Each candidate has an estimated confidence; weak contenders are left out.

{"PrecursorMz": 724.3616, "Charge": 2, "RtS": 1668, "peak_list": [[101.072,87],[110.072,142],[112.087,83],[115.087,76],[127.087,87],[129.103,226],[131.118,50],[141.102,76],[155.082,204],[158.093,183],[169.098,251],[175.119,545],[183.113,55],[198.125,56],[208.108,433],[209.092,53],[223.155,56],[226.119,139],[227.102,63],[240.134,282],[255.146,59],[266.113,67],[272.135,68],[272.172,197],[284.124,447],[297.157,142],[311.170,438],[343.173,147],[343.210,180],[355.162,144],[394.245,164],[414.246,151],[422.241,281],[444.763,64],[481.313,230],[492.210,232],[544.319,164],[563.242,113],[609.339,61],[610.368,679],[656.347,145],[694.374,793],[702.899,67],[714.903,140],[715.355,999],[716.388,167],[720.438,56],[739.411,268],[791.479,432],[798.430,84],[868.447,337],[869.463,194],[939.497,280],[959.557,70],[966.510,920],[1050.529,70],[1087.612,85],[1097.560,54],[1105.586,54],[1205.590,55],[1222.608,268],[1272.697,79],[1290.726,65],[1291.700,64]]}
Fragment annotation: y1 +R (175.12); y2 +P (272.17); y3 +A (343.21); y4 +A (414.25); y6 +PV (610.37); y7 +E (739.41); y8 +E (868.45); y9 +A (939.50); y12 +GPE (1222.61); b2 +QP (226.12); y1-NH3 (158.09); y10-H2O (1050.53); y12-NH3 (1205.59); b2-H2O (208.11); b2-NH3 (209.09); b3-NH3 (266.11); b5-NH3 (492.21); b6-NH3 (563.24); a1 (101.07); a2 (198.13); a3 (255.15); precursor-H2O²⁺ (715.36); int. PG-CO (127.09); int. AP-CO (141.10); int. PG (155.08); int. AP (169.10); int. PE (227.10); int. AAP (240.13); int. GPE (284.12); int. GPEA (355.16); imm R-NH3 (112.09)
Possible sequences:
1. QPGPEAEEPVAAPR (prob. 99%)
Mods: none | Chemical formula: C62H98N18O22 | Source protein: DEAD/DEAH box helicase (MXAN_4864, Q1D2V0) | Residues: 231-244 | Taxon: Myxococcus xanthus | Neutral mass: 1446.709 Da

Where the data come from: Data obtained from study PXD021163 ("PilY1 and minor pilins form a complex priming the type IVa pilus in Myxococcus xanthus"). Organism of origin: Myxococcus xanthus DK 1622. Sample conditions: strain: DK1622 derivative. Cleaved with trypsin. What were the spectra measured on? Q Exactive.